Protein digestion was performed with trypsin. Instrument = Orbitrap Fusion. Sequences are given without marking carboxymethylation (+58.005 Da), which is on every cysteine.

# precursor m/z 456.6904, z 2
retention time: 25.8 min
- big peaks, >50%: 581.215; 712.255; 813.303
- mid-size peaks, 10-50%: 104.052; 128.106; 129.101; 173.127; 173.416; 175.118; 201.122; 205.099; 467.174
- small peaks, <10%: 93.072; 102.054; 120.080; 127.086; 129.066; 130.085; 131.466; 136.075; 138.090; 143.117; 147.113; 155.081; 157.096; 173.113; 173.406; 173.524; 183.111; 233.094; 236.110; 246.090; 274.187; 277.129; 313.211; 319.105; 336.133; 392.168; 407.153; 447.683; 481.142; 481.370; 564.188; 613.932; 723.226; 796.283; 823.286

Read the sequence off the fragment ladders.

Taking the precursor at m/z 456.6904 with its charge of 2+, we get a neutral mass of 911.366 Da.

y series, reading in from the C-terminus, initial value water plus a proton (19.018):
y1 175.118: +156.100 = R
y2 336.133: +161.015 = C(+58.01)
y3 467.174: +131.041 = M
y4 581.215: +114.041 = N
y5 712.255: +131.040 = M
y6 813.303: +101.048 = T
Remaining mass between the last y ion and MH+: 99.07 = V

Calculated mass 911.366 Da; matched peptide VTMNMCR.

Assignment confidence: almost certain
Assigned peaks:
imm(M) 104.052
a2 173.127
y1 175.118
b2-H2O 183.111
b2 201.122
TM-CO internal 205.099
TM internal 233.094
MN internal 246.090
y2-NH3 319.105
y2 336.133
y6^2 407.153
precursor-H2O^2 447.683
y3 467.174
y4-NH3 564.188
y4 581.215
y5 712.255
y6-NH3 796.283
y6 813.303